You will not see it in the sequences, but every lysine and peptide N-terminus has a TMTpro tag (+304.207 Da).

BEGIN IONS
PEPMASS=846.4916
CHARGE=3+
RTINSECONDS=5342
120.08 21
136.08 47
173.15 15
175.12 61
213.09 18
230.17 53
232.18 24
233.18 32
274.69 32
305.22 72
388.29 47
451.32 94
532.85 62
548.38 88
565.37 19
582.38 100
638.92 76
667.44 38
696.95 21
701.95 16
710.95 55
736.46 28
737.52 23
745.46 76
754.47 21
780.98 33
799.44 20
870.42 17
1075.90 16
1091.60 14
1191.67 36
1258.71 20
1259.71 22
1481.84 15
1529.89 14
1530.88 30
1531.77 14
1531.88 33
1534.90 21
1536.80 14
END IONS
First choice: MMGKPQTSGAYVLNK (90%)
Theoretical neutral mass: 2536.4327 Da | Share of listed intensity explained: 18% | Bond coverage: 4 of 14 | Measured neutral mass: 2536.453 Da | Residues whose order the peaks leave open: M1-K4, P5-A10, Y11-L13
Identified fragments: 136.08 -> Y immonium; 305.22 -> intact tag; 451.32 -> y(1); 565.37 -> y(2); 799.44 -> b(10)^2+; 1481.84 -> y(11)

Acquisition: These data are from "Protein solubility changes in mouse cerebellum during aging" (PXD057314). Sampled organism(s): Mus musculus. Recorded for this sample: run type: fraction series; material: cerebellum; fraction: 42. Cleavage enzyme: trypsin. Instrument: Orbitrap Exploris 480, HCD.